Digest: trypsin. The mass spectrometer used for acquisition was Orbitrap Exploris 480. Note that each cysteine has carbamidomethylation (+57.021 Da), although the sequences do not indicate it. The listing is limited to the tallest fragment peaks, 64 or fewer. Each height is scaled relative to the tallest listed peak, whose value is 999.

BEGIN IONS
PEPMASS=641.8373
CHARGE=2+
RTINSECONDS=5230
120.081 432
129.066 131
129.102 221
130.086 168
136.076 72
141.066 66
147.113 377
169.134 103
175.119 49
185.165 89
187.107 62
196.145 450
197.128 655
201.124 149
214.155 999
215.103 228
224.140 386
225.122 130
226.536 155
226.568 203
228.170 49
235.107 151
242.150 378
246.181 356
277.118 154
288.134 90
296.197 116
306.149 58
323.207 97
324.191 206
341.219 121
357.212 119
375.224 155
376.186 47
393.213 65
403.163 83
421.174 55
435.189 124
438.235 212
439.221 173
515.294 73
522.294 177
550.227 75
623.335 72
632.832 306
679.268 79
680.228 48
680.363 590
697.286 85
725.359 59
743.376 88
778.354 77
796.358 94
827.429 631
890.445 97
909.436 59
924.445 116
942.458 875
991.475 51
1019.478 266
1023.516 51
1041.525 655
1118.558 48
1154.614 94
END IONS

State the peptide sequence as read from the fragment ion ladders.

Precursor m/z = 641.8373, charge = 2+, neutral mass = 1281.660 Da.

y ions: C-terminus first, starting mass water plus a proton (19.018):
y1 147.113: +128.095 = K
y2 246.181: +99.068 = V
y3 375.224: +129.043 = E
y4 522.294: +147.070 = F
y5 623.335: +101.041 = T
y6 680.363: +57.028 = G
y7 827.429: +147.066 = F
y8 942.458: +115.029 = D
y9 1041.525: +99.067 = V
y10 1154.614: +113.089 = L/I
From the last y ion to the intact peptide (MH+): 128.05 = Q

Stepping through the b ions from the N-terminus, beginning from a proton (1.007):
b2 242.150: +241.143 = tentatively L/I + Q, order unknown
b3 341.219: +99.069 = V

Record: peptide QLVDFGTFEVK, matched; mass 1281.661 Da, calculated. These steps cannot tell L from I.

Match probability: 0.99
Ions assigned:
- 120.081: immonium F
- 129.102: y1-H2O
- 130.086: y1-NH3
- 147.113: y1
- 187.107: internal VD-CO
- 214.155: a2
- 215.103: internal VD
- 224.140: b2-H2O
- 225.122: b2-NH3
- 228.170: y2-H2O
- 242.150: b2
- 246.181: y2
- 277.118: internal FE
- 323.207: b3-H2O
- 324.191: b3-NH3
- 341.219: b3
- 357.212: y3-H2O
- 375.224: y3
- 376.186: internal FEV
- 421.174: internal DFGT
- 435.189: internal GTFE
- 438.235: b4-H2O
- 439.221: b4-NH3
- 522.294: y4
- 623.335: y5
- 632.832: prec-H2O²⁺
- 680.363: y6
- 743.376: b7-H2O
- 827.429: y7
- 890.445: b8-H2O
- 924.445: y8-H2O
- 942.458: y8
- 1019.478: b9-H2O
- 1023.516: y9-H2O
- 1041.525: y9
- 1118.558: b10-H2O
- 1154.614: y10